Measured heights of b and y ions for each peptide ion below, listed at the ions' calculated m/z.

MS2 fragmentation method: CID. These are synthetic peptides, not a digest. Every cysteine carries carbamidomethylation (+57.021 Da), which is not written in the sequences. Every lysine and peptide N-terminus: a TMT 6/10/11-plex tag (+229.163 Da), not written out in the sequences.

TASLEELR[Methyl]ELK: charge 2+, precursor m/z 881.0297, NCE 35
331.218, 18 = b1
376.276, 44 = y1
402.255, 26 = b2
451.305, 15 = y5^2
489.287, 65 = b3
515.827, 23 = y6^2
572.332, 11 = b8^2
580.348, 34 = y7^2
602.371, 30 = b4
618.402, 41 = y3
636.854, 30 = b9^2
680.406, 10 = y9^2
693.396, 50 = b10^2
715.924, 24 = y10^2
731.414, 64 = b5
788.519, 18 = y4
860.456, 100 = b6
901.603, 86 = y5
973.540, 27 = b7
1030.646, 39 = y6
1143.657, 13 = b8
1159.688, 25 = y7
1272.700, 44 = b9
1359.804, 31 = y9
1385.784, 37 = b10
1430.842, 28 = y10

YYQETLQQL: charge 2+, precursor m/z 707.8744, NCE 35
260.160, 23 = y2
388.219, 20 = y3
393.234, 2 = b1
501.303, 11 = y4
556.297, 7 = b2
602.351, 11 = y5
684.355, 14 = b3
731.393, 5 = y6
813.398, 20 = b4
859.452, 5 = y7
914.446, 34 = b5
1027.530, 100 = b6
1155.588, 73 = b7

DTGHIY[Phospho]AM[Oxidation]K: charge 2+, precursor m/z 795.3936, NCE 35
345.197, 100 = b1
376.276, 34 = y1
377.208, 7 = b5^2
419.193, 2 = y4^2
446.245, 29 = b2
475.735, 3 = y5^2
503.266, 37 = b3
523.311, 9 = y2
534.242, 1 = b7^2
544.264, 10 = y6^2
572.775, 2 = y7^2
594.348, 21 = y3
607.759, 3 = b8^2
623.299, 26 = y8^2
640.325, 68 = b4
753.409, 67 = b5
837.378, 43 = y4
950.462, 40 = y5
996.439, 26 = b6
1067.476, 20 = b7
1087.521, 34 = y6
1144.542, 31 = y7
1214.511, 19 = b8
1245.590, 72 = y8

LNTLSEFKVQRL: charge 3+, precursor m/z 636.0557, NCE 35
343.254, 31 = b1
416.262, 8 = y3
457.297, 15 = b2
510.332, 100 = y6^2
515.330, 15 = y4
558.345, 38 = b3
574.853, 15 = y7^2
618.369, 38 = y8^2
671.429, 23 = b4
674.911, 15 = y9^2
696.419, 92 = b8^2
725.435, 23 = y10^2
745.953, 69 = b9^2
758.461, 15 = b5
782.456, 85 = y11^2
809.982, 77 = b10^2
872.588, 15 = y5
887.504, 38 = b6

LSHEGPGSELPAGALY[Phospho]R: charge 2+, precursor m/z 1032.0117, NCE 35
343.254, 13 = b1
418.149, 5 = y2
430.286, 14 = b2
531.233, 12 = y3
535.258, 2 = y9^2
562.283, 3 = b9^2
567.345, 33 = b3
578.774, 2 = y10^2
602.270, 10 = y4
607.284, 1 = y11^2
618.825, 4 = b10^2
655.811, 1 = y12^2
659.291, 20 = y5
667.351, 3 = b11^2
684.321, 5 = y13^2
696.388, 66 = b4
702.870, 3 = b12^2
730.328, 14 = y6
731.380, 7 = b13^2
748.843, 9 = y14^2
753.409, 34 = b5
766.899, 6 = b14^2
817.372, 6 = y15^2
823.441, 10 = b15^2
827.381, 100 = y7
850.462, 4 = b6
860.888, 25 = y16^2
907.484, 14 = b7
940.465, 48 = y8
944.956, 12 = b16^2
994.516, 14 = b8
1069.508, 4 = y9
1123.558, 43 = b9
1156.540, 19 = y10
1213.561, 20 = y11
1236.642, 75 = b10
1310.614, 28 = y12
1333.695, 6 = b11
1367.635, 48 = y13
1404.732, 13 = b12
1461.754, 8 = b13
1496.678, 5 = y14
1532.791, 15 = b14
1633.737, 8 = y15
1645.875, 7 = b15
1720.769, 11 = y16
1888.904, 11 = b16